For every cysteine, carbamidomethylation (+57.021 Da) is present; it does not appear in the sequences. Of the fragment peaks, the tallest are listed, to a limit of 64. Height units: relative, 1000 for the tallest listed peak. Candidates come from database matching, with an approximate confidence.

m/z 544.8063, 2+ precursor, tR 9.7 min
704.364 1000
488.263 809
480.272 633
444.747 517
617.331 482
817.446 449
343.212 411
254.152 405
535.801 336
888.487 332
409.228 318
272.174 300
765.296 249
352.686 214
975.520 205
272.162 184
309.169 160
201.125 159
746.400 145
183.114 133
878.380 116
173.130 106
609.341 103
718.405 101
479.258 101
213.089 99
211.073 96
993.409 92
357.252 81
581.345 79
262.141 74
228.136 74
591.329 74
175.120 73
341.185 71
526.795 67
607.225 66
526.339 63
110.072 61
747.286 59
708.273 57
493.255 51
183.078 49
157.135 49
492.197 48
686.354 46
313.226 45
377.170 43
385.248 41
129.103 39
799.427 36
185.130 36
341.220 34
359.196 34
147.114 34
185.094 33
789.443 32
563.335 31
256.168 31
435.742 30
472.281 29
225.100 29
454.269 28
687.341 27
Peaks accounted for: y1 = 175.12 | y2 = 272.17 | y3 = 343.21 | y4 = 480.27 | y5 = 617.33 | y5++ = 309.17 | y6 = 704.36 | y6++ = 352.69 | y7++ = 409.23 | y8 = 888.49 | y8++ = 444.75 | y9 = 975.52 | y9++ = 488.26 | b2 = 201.13 | b3 = 272.16 | b4 = 385.25 | b5 = 472.28 | b6 = 609.34 | b7 = 746.40 | b8 = 817.45 | y6-H2O = 686.35 | y6-NH3 = 687.34 | y8-H2O++ = 435.74 | y9-H2O++ = 479.26 | b2-H2O = 183.11 | b3-H2O = 254.15 | b5-H2O = 454.27 | b6-H2O = 591.33 | b8-H2O = 799.43 | a2 = 173.13 | a4 = 357.25 | a6 = 581.35 | a7 = 718.41 | a8 = 789.44 | precursor-H2O++ = 535.80 | AL-CO internal = 157.14 | AL internal = 185.13 | SH internal = 225.10 | SALS internal = 359.20 | immonium H = 110.07
Plausible peptides: {"LSALSHHAPR": 0.99}
Modifications: none
Formula: C47H77N17O13
Calculated monoisotopic mass: 1087.5887 Da
Precursor error: +8.6 ppm
Explained intensity: 84%
Cleavages seen: 9 of 9
Precursor neutral mass: 1087.598 Da
Stretches of unproven order: none

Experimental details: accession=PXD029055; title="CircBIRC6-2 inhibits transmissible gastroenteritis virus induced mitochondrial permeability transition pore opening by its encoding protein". Derived from Sus scrofa domesticus. The sample: strain: IPEC-J2; material: cells; genotype: overexpression of Flag-BIRC6-236aa; treatment: TGEV infection; dose: 1 MOI; time: 12 h after infection. Cleaved with trypsin. How were the spectra acquired? On Orbitrap Fusion Lumos, using HCD.